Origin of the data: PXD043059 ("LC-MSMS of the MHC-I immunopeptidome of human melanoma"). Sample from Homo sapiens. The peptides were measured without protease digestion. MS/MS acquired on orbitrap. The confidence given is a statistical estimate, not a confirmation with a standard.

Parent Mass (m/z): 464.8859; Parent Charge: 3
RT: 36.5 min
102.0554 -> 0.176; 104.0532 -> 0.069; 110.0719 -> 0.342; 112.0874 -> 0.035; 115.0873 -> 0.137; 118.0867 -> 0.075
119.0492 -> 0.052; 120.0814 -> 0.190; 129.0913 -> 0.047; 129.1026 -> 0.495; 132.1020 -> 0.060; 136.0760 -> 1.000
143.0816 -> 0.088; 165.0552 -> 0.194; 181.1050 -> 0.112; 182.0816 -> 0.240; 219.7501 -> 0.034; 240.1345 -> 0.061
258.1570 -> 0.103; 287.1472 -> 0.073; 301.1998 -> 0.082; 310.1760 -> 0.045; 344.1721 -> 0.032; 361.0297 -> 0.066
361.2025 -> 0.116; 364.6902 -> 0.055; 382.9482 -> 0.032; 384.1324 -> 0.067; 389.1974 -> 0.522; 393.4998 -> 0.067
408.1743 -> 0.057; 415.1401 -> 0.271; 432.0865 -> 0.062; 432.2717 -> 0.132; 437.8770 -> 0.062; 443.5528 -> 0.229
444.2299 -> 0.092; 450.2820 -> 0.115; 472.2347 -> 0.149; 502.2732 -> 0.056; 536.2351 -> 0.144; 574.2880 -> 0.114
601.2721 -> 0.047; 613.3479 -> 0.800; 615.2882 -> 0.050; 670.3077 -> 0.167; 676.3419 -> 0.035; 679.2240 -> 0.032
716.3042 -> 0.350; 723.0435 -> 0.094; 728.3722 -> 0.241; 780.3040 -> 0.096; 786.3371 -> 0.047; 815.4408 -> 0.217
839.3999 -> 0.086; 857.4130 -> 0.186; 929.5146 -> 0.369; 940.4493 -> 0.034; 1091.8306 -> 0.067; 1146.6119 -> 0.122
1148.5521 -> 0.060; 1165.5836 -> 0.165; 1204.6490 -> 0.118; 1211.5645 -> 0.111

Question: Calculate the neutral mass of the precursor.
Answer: Neutral mass: 1391.636 Da; formula: (m/z − 1.00728) × 3.

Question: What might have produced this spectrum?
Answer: RTMM[+15.9949]EDFRKY
Probability correct: 95%

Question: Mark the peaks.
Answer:
  182.08 y1 +Y
  310.18 y2 +K
  613.35 y4 +FR
  728.37 y5 +D
  364.69 y5++
  857.41 y6 +E
  258.16 b2 +RT
  389.20 b3 +M
  536.24 b4 +M[+15.9949]
  780.30 b6 +ED
  1211.56 b9 +FRK
  839.40 y6-H2O
  940.45 y7-CH4SO
  472.23 b4-CH4SO
  716.30 b6-CH4SO
  361.20 a3
  443.55 precursor-CH4SO+++
  432.27 FRK internal
  102.06 immonium E
  104.05 immonium M
  112.09 immonium R-NH3
  120.08 immonium F
  136.08 immonium Y

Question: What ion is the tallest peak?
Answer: mz=136.0760; ion=immonium Y; description=the immonium ion of tyrosine

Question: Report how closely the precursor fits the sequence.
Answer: The calculated m/z comes out at 464.8848, for an error of +2.4 ppm.